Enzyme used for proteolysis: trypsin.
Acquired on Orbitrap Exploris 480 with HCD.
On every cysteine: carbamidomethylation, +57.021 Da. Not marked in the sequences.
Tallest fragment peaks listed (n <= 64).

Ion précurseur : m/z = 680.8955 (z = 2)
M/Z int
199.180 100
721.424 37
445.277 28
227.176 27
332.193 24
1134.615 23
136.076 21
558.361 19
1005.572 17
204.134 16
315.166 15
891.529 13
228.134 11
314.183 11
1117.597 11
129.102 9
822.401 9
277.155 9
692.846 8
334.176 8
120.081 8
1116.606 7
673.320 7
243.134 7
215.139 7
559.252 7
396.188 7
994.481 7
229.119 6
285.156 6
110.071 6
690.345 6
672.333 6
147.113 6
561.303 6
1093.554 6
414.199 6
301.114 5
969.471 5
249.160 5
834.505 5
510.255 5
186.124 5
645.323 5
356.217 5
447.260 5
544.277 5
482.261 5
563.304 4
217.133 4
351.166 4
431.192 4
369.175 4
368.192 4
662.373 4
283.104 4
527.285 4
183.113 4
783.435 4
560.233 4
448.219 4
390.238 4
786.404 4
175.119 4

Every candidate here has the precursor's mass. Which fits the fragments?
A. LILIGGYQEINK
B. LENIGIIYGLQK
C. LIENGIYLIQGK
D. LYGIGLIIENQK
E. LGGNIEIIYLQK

Answer: C, LIENGIYLIQGK. Counting the matched b and y ions gives 3 for A, 7 for B, 13 for C, 4 for D and 2 for E.

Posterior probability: 99%
Peak assignments:
147.113 → y1
204.134 → y2
332.193 → y3
445.277 → y4
558.361 → y5
721.424 → y6
834.505 → y7
891.529 → y8
1005.572 → y9
1134.615 → y10
227.176 → b2
356.217 → b3
527.285 → b5
129.102 → y1-H2O
186.124 → y2-H2O
314.183 → y3-H2O
315.166 → y3-NH3
1116.606 → y10-H2O
1117.597 → y10-NH3
510.255 → b5-NH3
786.404 → b7-NH3
199.180 → a2
215.139 → internal-IE-CO
243.134 → internal-IE
249.160 → internal-IY-CO
277.155 → internal-IY
283.104 → internal-ENG-H2O
285.156 → internal-NGI
301.114 → internal-ENG
334.176 → internal-GIY
390.238 → internal-IYL
414.199 → internal-IENG
447.260 → internal-GIYL
448.219 → internal-NGIY
136.076 → imm(Y)
Probably co-isolated: IDYFCVSESLK (2+), giving b2 229.119, y5 563.304, y6 662.373, y7 822.401, y8 969.471